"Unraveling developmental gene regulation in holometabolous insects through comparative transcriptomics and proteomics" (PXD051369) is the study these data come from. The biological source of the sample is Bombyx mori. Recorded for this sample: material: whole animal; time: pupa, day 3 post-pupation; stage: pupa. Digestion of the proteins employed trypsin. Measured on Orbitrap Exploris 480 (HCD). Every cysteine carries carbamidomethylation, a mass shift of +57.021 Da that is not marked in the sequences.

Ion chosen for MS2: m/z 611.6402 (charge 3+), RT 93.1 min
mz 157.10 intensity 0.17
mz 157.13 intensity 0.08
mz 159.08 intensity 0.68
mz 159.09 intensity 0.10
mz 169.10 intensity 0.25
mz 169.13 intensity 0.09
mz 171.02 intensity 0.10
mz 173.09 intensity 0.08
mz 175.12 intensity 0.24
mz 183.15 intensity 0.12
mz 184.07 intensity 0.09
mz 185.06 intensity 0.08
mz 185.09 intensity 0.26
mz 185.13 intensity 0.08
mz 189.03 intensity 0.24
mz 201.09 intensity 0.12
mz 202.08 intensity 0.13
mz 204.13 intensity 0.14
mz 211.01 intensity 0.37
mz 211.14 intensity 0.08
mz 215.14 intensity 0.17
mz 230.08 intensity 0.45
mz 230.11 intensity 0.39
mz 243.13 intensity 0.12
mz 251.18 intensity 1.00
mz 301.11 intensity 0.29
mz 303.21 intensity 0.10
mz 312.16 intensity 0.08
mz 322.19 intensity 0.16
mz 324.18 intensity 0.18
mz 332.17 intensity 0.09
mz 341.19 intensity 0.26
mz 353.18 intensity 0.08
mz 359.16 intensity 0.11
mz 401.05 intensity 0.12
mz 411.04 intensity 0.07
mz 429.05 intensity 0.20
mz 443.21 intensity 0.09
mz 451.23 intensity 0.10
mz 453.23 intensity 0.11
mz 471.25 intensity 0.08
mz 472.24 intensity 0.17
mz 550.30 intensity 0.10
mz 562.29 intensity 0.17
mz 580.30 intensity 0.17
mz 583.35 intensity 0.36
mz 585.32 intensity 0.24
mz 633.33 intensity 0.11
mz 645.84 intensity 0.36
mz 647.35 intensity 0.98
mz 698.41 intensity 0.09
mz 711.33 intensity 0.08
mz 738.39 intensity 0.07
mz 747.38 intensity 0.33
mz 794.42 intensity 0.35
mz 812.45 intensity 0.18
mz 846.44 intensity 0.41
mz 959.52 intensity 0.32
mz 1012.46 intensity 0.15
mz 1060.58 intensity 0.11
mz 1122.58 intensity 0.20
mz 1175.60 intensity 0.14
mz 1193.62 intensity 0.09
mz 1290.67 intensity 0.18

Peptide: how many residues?
Residues: 17.

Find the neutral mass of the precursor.
Computed: 1831.899 Da. Method: (m/z − 1.00728) × 3.

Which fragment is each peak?
204.13 -> y2, 341.19 -> y3, 472.24 -> y4, 585.32 -> y5, 698.41 -> y6, 812.45 -> y7, 959.52 -> y8, 1122.58 -> y9, 1193.62 -> y10, 1290.67 -> y11, 645.84 -> y11^2+, 159.08 -> b2, 230.11 -> b3, 359.16 -> b4, 711.33 -> b8, 353.18 -> PSPA internal

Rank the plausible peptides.
TGAEPSPAYFNILMHGK [99%]

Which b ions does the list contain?
b2, b3, b4 and b8.

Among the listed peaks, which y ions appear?
y2, y3, y4, y5, y6, y7, y8, y9, y10 and y11.